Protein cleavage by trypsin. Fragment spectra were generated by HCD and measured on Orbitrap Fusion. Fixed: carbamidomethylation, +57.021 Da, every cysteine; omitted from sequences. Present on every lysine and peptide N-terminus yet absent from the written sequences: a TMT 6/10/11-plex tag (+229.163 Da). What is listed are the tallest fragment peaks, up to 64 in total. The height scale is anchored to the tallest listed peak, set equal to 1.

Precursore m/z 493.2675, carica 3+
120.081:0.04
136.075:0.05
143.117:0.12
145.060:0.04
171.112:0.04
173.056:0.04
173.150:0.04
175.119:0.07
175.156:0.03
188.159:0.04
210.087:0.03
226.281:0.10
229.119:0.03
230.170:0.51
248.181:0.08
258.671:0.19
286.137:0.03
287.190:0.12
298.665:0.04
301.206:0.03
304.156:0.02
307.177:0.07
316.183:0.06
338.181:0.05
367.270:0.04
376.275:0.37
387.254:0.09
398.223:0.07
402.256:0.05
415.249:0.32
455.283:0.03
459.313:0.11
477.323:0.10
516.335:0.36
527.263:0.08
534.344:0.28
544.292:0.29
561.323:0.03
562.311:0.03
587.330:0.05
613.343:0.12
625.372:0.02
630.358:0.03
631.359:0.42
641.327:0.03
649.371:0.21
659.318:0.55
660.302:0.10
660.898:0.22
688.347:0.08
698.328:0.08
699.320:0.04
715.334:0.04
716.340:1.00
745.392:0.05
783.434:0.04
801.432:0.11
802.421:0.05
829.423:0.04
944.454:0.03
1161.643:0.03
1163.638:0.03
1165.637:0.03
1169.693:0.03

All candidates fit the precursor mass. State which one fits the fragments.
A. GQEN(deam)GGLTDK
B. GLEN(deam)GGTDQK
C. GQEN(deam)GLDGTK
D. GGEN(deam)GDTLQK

GQEN(deam)GLDGTK, listed as C. The counts of b and y ions that match are 6 for A, 2 for B, 11 for C and 2 for D.

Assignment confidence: 0.99
Fragment matches: 143.12 int(GL-CO) | 145.06 int(N(deam)G-CO) | 171.11 int(GL) | 173.06 int(N(deam)G) | 229.12 int(LD) | 230.17 cleaved tag | 258.67 y3-H2O++ | 286.14 int(N(deam)GL) | 287.19 b1 | 316.18 y4-H2O++ | 376.28 y1 | 387.25 a2 | 398.22 b2-NH3 | 415.25 b2 | 459.31 y2-H2O | 477.32 y2 | 516.34 y3-H2O | 527.26 b3-NH3 | 534.34 y3 | 544.29 b3 | 631.36 y4-H2O | 649.37 y4 | 659.32 b4 | 688.35 a5 | 698.33 b5-H2O | 699.32 b5-NH3 | 716.34 b5 | 801.43 a6 | 829.42 b6 | 944.45 b7